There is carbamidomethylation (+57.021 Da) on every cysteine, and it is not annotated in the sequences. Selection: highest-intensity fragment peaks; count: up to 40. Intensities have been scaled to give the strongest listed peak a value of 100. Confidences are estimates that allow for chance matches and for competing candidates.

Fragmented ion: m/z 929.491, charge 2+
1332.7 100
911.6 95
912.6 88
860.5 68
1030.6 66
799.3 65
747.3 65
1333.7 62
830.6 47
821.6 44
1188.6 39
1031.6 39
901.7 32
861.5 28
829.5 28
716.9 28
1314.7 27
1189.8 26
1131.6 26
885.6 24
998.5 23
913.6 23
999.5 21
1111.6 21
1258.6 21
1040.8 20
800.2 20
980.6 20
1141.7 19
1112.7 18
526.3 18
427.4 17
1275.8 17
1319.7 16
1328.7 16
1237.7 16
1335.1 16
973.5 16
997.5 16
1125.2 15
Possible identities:
  VVLDVGSGTGILCM(ox)FAAK(+4), 99%
PTMs: oxidation on M14 and a SILAC label on K18
Chemical formula: C81H132[2H]4N20O25S2
Calculated mass: 1856.9678 Da
Intensity explained: 58%
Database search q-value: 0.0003
Taxon: Homo sapiens
Observed mass: 1856.967 Da
Order taken from the database: L3-D4, C13-K18
Peak labels:
1332.7 100 y13
911.6 95 ?
912.6 88 ?
860.5 68 y7
1030.6 66 y9
799.3 65 ?
747.3 65 y6
1333.7 62 y13 13C
830.6 47 y16++
821.6 44 ?
1188.6 39 y11
1031.6 39 y9 13C
901.7 32 ?
861.5 28 y7 13C
829.5 28 ?
716.9 28 ?
1314.7 27 y13-H2O
1189.8 26 y11 13C
1131.6 26 y10
885.6 24 b10
998.5 23 b11
913.6 23 ?
999.5 21 ?
1111.6 21 b12
1258.6 21 y12-NH3
1040.8 20 ?
800.2 20 ?
980.6 20 b11-H2O
1141.7 19 ?
1112.7 18 b12 13C
526.3 18 b5
427.4 17 b4
1275.8 17 y12
1319.7 16 ?
1328.7 16 ?
1237.7 16 ?
1335.1 16 ?
973.5 16 y8
997.5 16 ?
1125.2 15 ?

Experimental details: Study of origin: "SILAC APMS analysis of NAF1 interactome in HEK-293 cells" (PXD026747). Material from Homo sapiens was analysed. Digestion protease: trypsin. The peptides were measured on LTQ Orbitrap Elite. Fragment masses are of low resolution, good to about 0.5 m/z.